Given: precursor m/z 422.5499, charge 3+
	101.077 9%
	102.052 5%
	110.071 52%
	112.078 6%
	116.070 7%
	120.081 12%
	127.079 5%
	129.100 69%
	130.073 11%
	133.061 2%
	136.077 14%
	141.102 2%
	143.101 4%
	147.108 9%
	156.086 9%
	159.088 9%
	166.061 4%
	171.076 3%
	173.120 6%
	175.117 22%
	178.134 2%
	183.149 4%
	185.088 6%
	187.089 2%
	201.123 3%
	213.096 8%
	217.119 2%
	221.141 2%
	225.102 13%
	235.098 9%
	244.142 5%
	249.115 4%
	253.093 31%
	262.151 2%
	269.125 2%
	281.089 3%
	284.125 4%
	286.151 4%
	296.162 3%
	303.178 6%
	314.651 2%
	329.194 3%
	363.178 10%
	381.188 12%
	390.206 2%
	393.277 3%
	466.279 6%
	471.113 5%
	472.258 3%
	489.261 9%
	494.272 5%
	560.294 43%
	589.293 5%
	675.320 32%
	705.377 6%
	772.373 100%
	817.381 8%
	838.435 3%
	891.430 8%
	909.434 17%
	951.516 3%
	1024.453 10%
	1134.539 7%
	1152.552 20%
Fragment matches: [(175.117, "y1 +R"), (303.178, "y2 +Q"), (489.261, "y3 +W"), (560.294, "y4 +A"), (675.320, "y5 +D"), (772.373, "y6 +P"), (909.434, "y7 +H"), (1024.453, "y8 +D"), (1152.552, "y9 +K"), (494.272, "b4"), (296.162, "b5++ +P"), (286.151, "y2-NH3"), (891.430, "y7-H2O"), (1134.539, "y9-H2O"), (466.279, "a4"), (253.093, "int DH"), (284.125, "int PDA"), (381.188, "int KDH"), (110.071, "H immonium")]
Plausible peptides: {"LKDHPDAWQR": "99%"}
Chemical formula: C56H84N18O16
Monoisotopic mass: 1264.6313 Da
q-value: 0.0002
Measured neutral mass: 1264.628 Da
Residues the ladder does not order: none

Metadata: Protein digestion was performed with trypsin.